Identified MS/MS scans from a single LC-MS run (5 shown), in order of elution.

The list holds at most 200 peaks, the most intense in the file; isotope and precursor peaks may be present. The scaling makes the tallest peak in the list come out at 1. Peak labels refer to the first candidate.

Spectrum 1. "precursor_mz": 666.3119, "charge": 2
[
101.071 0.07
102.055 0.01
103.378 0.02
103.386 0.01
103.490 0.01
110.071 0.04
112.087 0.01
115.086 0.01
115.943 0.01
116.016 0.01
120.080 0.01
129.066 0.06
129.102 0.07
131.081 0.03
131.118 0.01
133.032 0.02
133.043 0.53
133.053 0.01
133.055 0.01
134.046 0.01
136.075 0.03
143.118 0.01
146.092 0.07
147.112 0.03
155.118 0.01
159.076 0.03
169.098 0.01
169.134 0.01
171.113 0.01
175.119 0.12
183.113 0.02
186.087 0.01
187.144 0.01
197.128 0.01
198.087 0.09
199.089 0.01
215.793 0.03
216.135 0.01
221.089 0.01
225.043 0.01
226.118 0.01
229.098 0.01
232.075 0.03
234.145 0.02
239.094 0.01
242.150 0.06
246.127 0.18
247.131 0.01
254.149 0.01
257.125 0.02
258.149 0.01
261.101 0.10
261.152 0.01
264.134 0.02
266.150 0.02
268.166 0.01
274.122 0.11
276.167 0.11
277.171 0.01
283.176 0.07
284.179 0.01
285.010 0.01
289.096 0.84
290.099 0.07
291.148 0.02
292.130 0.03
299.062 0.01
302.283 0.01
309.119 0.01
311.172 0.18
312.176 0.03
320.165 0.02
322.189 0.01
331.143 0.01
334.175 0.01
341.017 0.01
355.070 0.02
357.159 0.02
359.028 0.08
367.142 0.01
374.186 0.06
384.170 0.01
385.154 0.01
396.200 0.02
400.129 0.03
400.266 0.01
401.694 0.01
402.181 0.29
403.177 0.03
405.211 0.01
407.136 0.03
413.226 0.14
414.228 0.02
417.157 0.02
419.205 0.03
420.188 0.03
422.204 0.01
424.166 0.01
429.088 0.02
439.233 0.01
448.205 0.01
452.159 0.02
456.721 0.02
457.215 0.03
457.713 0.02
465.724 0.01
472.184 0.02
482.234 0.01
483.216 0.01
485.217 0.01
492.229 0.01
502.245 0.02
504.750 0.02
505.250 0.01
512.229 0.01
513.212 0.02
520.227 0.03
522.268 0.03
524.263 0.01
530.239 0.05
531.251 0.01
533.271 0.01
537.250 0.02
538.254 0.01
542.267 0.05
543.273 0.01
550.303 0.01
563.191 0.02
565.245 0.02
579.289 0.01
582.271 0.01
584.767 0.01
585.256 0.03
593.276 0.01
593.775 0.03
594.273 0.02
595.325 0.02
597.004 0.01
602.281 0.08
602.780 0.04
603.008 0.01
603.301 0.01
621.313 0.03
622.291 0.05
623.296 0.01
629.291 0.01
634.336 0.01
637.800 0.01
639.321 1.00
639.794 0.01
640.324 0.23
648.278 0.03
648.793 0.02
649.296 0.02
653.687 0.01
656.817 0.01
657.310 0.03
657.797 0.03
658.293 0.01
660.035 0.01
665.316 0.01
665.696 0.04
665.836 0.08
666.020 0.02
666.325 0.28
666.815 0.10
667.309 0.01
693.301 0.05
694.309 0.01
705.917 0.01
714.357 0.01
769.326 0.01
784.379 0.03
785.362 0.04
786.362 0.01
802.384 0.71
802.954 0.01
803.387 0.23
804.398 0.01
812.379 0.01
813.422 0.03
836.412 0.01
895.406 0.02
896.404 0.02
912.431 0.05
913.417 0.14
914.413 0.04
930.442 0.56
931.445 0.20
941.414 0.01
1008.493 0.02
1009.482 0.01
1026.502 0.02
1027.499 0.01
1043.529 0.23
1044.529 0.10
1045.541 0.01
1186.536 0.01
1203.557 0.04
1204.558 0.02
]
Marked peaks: 175.119 y1+ +R, 276.167 y2+ +T, 413.226 y3+ +H, 542.267 y4+ +E, 639.321 y5+ +P, 320.165 y5++, 802.384 y6+ +Y, 401.694 y6++, 930.442 y7+ +Q, 465.724 y7++, 1043.529 y8+ +L, 522.268 y8++, 1203.557 y9+ +C(+57.02), 602.281 y9++, 637.800 y10++ +A, 129.066 b2+ +GA, 289.096 b3+ +C(+57.02), 402.181 b4+ +L, 530.239 b5+ +Q, 693.301 b6+ +Y, 396.200 y3-NH3+, 524.263 y4-H2O+, 621.313 y5-H2O+, 622.291 y5-NH3+, 784.379 y6-H2O+, 785.362 y6-NH3+, 912.431 y7-H2O+, 913.417 y7-NH3+, 456.721 y7-H2O++, 457.215 y7-NH3++, 1026.502 y8-NH3+, 1186.536 y9-NH3+, 593.276 y9-H2O++, 593.775 y9-NH3++, 629.291 y10-NH3++, 384.170 b4-H2O+, 512.229 b5-H2O+, 513.212 b5-NH3+, 101.071 a2+, 261.101 a3+, 374.186 a4+, 502.245 a5+, 657.310 precursor-H2O++, 657.797 precursor-NH3++, 232.075 int. AC(+57.02), 242.150 int. LQ, 246.127 int. C(+57.02)L-CO, 264.134 int. QY-CO, 274.122 int. C(+57.02)L, 292.130 int. QY, 405.211 int. LQY, 565.245 int. C(+57.02)LQY, 102.055 Imm-E, 110.071 Imm-H, 112.087 Imm-R-NH3, 133.043 Imm-C(cam), 136.075 Imm-Y, 134.046 Imm-C(cam) iso1, 247.131 int. C(+57.02)L-CO iso1, 277.171 y2+ iso1, 290.099 b3+ iso1, 414.228 y3+ iso1, 457.713 y7-NH3++ iso1, 543.273 y4+ iso1, 594.273 y9-NH3++ iso1, 602.780 y9++ iso1, 623.296 y5-NH3+ iso1, 640.324 y5+ iso1, 658.293 precursor-NH3++ iso1, 694.309 b6+ iso1, 786.362 y6-NH3+ iso1, 803.387 y6+ iso1, 914.413 y7-NH3+ iso1, 931.445 y7+ iso1, 1027.499 y8-NH3+ iso1, 1044.529 y8+ iso1, 1045.541 y8+ iso2, 1204.558 y9+ iso1
Match: GAC(+57.02)LQYPEHTR - 0.99

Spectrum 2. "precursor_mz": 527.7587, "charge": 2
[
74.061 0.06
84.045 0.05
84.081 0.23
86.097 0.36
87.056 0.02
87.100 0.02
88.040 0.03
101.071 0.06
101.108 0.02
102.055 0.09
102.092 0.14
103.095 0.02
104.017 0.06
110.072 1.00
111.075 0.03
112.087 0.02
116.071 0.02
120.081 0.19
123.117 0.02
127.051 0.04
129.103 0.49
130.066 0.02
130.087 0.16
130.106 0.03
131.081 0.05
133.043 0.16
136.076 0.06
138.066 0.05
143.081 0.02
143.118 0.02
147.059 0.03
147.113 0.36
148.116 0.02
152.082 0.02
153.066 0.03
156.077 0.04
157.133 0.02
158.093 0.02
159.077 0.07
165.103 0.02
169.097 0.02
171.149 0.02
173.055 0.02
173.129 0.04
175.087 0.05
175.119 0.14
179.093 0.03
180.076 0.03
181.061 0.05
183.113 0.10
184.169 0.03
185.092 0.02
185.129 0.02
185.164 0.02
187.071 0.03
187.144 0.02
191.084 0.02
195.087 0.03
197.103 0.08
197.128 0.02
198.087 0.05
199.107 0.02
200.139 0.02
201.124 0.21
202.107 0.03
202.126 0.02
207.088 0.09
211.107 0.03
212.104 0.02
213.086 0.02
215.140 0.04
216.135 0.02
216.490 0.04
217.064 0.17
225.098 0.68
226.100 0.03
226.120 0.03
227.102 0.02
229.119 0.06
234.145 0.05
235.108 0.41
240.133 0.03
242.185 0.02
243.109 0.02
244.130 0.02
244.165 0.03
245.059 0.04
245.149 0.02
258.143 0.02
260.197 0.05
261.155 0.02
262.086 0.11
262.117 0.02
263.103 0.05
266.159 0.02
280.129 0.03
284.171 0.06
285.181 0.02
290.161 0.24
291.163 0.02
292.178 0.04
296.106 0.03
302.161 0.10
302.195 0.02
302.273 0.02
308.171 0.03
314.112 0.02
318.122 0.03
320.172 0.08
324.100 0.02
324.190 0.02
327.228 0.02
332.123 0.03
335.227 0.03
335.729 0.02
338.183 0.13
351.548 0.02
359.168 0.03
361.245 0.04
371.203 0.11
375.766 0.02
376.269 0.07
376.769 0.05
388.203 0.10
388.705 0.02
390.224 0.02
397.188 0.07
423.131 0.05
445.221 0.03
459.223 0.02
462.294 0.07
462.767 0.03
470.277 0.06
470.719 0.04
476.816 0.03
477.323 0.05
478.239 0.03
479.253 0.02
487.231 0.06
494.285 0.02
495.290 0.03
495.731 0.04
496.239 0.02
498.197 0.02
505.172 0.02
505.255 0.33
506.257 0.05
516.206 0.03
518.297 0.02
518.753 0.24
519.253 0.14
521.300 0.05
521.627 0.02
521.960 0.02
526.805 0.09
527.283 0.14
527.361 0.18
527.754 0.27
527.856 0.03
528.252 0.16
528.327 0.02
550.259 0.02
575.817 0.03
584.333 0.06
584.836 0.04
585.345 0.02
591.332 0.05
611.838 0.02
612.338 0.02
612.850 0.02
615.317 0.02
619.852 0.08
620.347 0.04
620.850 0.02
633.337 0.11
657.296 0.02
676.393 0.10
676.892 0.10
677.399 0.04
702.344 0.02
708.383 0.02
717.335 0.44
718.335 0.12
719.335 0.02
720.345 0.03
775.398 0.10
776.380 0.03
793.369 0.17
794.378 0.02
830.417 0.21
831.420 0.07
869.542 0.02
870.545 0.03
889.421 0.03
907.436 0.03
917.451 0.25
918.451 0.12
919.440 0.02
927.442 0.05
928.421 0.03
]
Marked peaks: 175.119 y1+ +R, 505.255 y4+ +GLC(+57.02), 717.335 y6+ +PD, 359.168 y6++, 830.417 y7+ +L, 917.451 y8+ +S, 225.098 b2+ +HS, 338.183 b3+ +L, 550.259 b5+ +PD, 158.093 y1-NH3+, 318.122 y2-NH3+, 207.088 b2-H2O+, 320.172 b3-H2O+, 197.103 a2+, 518.753 precursor-H2O++, 86.097 Imm-L/I, 88.040 Imm-D, 110.072 Imm-H, 112.087 Imm-R-NH3, 133.043 Imm-C(cam), 87.100 Imm-L/I iso1, 111.075 Imm-H iso1, 226.100 b2+ iso1, 506.257 y4+ iso1, 519.253 precursor-H2O++ iso1, 718.335 y6+ iso1, 719.335 y6+ iso2, 831.420 y7+ iso1, 918.451 y8+ iso1
Match: HSLPDGLC(+57.02)R - 0.99
Further peaks fit a co-eluting peptide: DFC(+57.02)YVSHK, charge 2, m/z 528.23; its peaks: 147.113 y1+, 263.103 b2+, 284.171 y2+, 371.203 y3+, 423.131 b3+, 633.337 y5+, 793.369 y6+

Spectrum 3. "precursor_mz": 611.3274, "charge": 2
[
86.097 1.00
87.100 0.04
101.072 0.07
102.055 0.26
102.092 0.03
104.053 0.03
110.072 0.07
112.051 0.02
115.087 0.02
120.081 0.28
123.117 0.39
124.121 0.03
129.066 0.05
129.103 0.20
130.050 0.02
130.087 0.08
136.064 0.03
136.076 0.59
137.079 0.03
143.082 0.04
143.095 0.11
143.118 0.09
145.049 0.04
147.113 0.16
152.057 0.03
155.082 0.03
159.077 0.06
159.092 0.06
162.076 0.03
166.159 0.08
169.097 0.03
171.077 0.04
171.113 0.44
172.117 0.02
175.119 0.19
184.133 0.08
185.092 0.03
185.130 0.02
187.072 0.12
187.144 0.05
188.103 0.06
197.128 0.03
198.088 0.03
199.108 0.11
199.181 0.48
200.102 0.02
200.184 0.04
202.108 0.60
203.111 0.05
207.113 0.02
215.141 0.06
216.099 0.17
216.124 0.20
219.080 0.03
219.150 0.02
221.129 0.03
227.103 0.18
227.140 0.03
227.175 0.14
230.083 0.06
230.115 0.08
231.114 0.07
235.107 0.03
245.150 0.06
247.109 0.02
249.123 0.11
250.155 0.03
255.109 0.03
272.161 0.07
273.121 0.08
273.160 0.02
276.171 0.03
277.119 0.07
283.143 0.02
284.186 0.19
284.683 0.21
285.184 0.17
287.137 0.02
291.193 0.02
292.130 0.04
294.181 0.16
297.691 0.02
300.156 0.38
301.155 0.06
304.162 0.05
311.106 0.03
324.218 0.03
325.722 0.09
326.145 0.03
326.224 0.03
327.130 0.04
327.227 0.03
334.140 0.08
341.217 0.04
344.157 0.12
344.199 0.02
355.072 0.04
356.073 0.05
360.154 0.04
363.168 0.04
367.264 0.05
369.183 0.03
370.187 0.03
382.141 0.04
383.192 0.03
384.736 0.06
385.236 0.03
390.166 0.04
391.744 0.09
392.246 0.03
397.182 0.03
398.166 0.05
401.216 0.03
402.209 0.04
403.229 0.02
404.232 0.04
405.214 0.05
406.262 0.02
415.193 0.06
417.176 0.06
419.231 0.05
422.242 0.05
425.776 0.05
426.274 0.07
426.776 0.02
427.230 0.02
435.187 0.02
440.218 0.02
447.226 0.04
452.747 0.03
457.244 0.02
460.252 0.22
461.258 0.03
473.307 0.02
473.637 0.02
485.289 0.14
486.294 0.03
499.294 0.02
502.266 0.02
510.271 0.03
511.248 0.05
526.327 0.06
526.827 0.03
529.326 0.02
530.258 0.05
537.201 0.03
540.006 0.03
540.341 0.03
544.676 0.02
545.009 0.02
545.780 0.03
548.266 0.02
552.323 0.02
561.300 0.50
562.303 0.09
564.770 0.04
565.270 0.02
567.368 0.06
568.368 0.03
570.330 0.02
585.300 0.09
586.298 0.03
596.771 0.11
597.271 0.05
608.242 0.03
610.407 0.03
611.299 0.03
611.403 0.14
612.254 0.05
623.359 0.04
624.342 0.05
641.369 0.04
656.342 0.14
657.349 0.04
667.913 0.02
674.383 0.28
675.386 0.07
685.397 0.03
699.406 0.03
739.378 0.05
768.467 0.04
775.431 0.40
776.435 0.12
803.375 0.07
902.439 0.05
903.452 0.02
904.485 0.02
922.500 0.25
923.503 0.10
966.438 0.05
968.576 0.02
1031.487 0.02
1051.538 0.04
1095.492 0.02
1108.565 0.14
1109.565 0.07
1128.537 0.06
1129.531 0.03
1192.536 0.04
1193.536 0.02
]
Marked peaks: 175.119 y1+ +R, 304.162 y2+ +E, 403.229 y3+ +V, 460.252 y4+ +G, 561.300 y5+ +T, 674.383 y6+ +I, 775.431 y7+ +T, 922.500 y8+ +F, 1051.538 y9+ +E, 1108.565 y10+ +G, 171.113 b2+ +LG, 300.156 b3+ +E, 447.226 b4+ +F, 548.266 b5+ +T, 287.137 y2-NH3+, 904.485 y8-H2O+, 452.747 y8-H2O++, 545.780 y10-H2O++, 530.258 b5-H2O+, 143.118 a2+, 272.161 a3+, 419.231 a4+, 334.140 int. GEF, 435.187 int. GEFT, 86.097 Imm-L/I, 102.055 Imm-E, 120.081 Imm-F, 87.100 Imm-L/I iso1, 172.117 b2+ iso1, 461.258 y4+ iso1, 562.303 y5+ iso1, 675.386 y6+ iso1, 776.435 y7+ iso1, 923.503 y8+ iso1, 1109.565 y10+ iso1
Match: LGEFTITGVER - 0.99
Further peaks fit a co-eluting peptide: LINTGAAPEYM(+15.99)AYQFK, charge 3, m/z 611.63; its peaks: 147.113 y1+, 227.175 b2+, 294.181 y2+, 341.217 b3+, 422.242 y3+, 585.300 y4+, 656.342 y5+, 803.375 y6+, 966.438 y7+, 1192.536 y9+

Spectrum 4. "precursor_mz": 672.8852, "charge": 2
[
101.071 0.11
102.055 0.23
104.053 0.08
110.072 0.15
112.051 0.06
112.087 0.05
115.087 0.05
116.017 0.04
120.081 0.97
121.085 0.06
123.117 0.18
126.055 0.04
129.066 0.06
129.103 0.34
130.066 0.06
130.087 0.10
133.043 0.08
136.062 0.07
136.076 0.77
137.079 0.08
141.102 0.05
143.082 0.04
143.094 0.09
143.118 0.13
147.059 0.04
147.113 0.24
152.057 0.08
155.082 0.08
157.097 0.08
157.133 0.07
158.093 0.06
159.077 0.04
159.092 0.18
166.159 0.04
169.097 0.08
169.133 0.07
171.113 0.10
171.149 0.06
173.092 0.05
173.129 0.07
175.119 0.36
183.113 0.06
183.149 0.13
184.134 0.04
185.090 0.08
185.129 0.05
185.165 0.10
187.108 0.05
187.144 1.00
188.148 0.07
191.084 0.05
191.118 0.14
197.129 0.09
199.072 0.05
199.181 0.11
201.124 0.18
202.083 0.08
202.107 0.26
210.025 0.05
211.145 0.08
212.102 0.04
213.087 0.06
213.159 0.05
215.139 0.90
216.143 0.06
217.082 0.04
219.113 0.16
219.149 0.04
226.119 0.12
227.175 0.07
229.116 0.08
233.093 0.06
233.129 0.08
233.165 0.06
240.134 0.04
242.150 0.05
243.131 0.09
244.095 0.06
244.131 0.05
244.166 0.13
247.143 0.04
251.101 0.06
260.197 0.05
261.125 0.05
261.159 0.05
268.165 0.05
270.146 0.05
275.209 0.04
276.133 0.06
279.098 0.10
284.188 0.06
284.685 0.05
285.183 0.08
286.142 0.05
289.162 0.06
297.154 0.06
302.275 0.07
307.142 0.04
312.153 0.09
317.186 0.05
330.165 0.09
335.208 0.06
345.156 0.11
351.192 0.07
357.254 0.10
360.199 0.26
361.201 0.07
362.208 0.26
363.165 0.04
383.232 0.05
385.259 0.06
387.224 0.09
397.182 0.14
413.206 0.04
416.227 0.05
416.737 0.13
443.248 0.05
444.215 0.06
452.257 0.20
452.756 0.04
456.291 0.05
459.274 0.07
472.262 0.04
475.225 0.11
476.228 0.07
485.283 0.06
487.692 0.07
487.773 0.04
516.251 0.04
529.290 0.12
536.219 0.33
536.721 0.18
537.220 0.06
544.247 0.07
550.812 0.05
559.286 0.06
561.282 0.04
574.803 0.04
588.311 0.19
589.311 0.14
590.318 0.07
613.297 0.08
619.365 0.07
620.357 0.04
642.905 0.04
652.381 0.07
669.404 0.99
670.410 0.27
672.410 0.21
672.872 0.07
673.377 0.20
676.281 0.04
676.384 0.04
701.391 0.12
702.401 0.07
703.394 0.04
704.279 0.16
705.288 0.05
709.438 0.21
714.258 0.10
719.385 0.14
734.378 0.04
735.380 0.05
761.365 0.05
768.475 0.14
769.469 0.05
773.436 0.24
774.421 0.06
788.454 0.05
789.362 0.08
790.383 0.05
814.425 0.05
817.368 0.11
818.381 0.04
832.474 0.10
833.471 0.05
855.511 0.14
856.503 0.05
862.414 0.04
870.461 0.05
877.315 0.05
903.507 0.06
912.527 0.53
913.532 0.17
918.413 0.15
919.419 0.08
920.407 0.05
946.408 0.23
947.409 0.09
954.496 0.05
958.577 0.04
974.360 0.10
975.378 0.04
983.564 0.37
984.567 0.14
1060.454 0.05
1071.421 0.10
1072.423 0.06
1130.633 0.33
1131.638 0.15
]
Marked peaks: 175.119 y1+ +R, 289.162 y2+ +N, 669.404 y6+, 335.208 y6++, 768.475 y7+ +V, 855.511 y8+ +S, 912.527 y9+ +G, 983.564 y10+ +A, 1130.633 y11+ +F, 215.139 b2+ +TL, 362.208 b3+ +F, 158.093 y1-NH3+, 652.381 y6-NH3+, 197.129 b2-H2O+, 559.286 b6-H2O+, 187.144 a2+, 226.119 int. GSV-H2O, 244.131 int. GSV, 268.165 int. PIG, 276.133 int. FAG, 363.165 int. FAGS, 112.087 Imm-R-NH3, 120.081 Imm-F, 121.085 Imm-F iso1, 188.148 a2+ iso1, 216.143 b2+ iso1, 670.410 y6+ iso1, 913.532 y9+ iso1, 984.567 y10+ iso1, 1131.638 y11+ iso1
Match: TLFAGSVPIGLNR - 0.99
Further peaks fit a co-eluting peptide: YDGTVEVDGM(+15.99)DLILDGQR, charge 3, m/z 671.31; its peaks: 279.098 b2+, 360.199 y3+, 475.225 y4+, 588.311 y5+, 701.391 y6+

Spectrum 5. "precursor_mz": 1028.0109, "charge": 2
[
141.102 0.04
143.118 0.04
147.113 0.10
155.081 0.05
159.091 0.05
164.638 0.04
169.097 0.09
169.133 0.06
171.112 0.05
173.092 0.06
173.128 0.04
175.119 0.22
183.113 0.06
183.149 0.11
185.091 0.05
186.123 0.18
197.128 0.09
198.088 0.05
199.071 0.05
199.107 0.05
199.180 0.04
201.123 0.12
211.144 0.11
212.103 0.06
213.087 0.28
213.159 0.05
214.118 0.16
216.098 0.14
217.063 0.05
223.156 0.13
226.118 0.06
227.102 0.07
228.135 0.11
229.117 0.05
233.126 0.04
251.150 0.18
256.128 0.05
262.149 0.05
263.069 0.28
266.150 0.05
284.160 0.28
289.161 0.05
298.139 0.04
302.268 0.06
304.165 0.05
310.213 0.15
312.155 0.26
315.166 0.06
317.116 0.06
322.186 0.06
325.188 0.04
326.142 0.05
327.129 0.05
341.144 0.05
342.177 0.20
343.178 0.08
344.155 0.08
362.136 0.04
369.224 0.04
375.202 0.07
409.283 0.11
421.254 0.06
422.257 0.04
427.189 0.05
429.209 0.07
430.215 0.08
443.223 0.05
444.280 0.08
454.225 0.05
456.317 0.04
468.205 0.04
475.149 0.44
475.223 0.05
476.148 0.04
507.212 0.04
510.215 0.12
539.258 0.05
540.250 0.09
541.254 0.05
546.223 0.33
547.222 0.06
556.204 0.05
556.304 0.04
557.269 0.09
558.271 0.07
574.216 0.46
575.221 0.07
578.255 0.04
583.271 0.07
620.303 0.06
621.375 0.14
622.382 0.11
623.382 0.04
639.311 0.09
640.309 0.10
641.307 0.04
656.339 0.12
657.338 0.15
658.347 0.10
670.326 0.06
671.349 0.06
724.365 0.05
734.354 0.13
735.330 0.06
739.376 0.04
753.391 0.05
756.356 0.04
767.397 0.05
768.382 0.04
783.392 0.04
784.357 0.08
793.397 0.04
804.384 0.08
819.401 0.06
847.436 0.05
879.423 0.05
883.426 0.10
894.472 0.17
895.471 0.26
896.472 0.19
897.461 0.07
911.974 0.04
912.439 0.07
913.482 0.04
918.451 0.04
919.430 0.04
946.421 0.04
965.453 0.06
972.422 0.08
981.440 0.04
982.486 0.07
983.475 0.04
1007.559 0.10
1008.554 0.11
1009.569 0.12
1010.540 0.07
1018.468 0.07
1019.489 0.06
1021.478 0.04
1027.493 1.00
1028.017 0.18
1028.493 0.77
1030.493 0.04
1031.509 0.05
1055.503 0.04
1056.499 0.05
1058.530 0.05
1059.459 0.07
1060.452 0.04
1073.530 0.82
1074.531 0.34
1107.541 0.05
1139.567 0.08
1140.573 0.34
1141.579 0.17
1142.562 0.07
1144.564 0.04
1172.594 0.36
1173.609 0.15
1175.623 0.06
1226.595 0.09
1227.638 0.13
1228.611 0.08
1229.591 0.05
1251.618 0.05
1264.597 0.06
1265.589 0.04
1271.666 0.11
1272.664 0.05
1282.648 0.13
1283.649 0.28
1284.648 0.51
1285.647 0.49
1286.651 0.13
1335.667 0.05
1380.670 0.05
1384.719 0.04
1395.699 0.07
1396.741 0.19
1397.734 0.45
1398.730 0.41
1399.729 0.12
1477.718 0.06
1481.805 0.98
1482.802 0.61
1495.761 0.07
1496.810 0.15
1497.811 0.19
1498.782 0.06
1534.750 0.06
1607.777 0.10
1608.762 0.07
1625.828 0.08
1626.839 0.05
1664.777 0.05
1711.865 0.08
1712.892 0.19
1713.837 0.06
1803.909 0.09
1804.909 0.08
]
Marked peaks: 147.113 y1+ +K, 620.303 y5+, 734.354 y6+ +N, 847.436 y7+ +I, 1073.530 y9+ +PE, 1172.594 y10+ +V, 1271.666 y11+ +V, 1481.805 y13+ +PL, 263.069 b2+ +M(+15.99)D, 475.149 b4+ +PD, 574.216 b5+ +V, 784.357 b7+ +PL, 883.426 b8+ +V, 982.486 b9+ +V, 1055.503 y9-H2O+, 1056.499 y9-NH3+, 199.071 b2-CH4SO+, 556.204 b5-H2O+, 546.223 a5+, 756.356 a7+, 1019.489 precursor-NH3++, 310.213 int. VPL, 312.155 int. PDV, 409.283 int. VPLV, 454.225 int. PEIN, 476.148 b4+ iso1, 547.222 a5+ iso1, 575.221 b5+ iso1, 1074.531 y9+ iso1, 1272.664 y11+ iso1, 1482.802 y13+ iso1
Match: M(+15.99)DPDVPLVVPEINLEAC(+57.02)K - 0.99

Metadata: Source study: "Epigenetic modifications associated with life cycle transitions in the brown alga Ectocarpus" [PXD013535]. Sample: Ectocarpus siliculosus. Digested with trypsin. The instrument was Q Exactive HF-X, and the fragmentation method was HCD.